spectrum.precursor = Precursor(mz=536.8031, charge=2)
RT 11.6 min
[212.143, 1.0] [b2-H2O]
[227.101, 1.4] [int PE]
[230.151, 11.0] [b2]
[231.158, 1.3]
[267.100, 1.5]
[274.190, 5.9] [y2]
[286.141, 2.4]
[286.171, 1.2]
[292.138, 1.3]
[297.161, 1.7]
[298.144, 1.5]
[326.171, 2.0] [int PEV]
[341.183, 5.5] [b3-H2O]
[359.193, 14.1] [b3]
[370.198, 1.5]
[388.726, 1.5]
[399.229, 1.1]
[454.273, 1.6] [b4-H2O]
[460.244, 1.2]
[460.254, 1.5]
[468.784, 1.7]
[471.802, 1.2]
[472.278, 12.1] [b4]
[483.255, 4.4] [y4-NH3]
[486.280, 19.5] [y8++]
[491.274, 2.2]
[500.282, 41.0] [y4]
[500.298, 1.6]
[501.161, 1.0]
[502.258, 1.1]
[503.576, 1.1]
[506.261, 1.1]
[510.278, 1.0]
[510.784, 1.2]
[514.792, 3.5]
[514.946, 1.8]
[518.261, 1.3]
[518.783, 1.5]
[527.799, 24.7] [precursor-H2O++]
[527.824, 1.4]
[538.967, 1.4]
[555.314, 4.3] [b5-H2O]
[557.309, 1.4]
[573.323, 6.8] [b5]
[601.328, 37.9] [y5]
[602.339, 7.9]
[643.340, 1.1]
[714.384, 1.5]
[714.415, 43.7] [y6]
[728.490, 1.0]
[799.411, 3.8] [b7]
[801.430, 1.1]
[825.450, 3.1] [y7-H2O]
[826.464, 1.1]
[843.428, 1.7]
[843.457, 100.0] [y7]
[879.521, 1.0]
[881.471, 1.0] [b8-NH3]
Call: TKELTPEVR, confident, 99%
Calculated monoisotopic mass: 1071.5924 Da
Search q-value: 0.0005
From protein: Lipocalin 2 (LCN2, E1B6Z6)
Location: 178-186
Taxon: Bos taurus
Observed mass: 1071.592 Da
Residues whose order the peaks leave open: P6-E7, V8-R9

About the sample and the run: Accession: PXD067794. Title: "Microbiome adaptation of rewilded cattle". This one is from Bos taurus. The sample: material: feces; setting: rewilded free-ranging herd, forest and coastal foraging; extract: microbial cell protein, in-gel tryptic digest. Enzyme: trypsin. Instrument for these spectra: timsTOF Pro.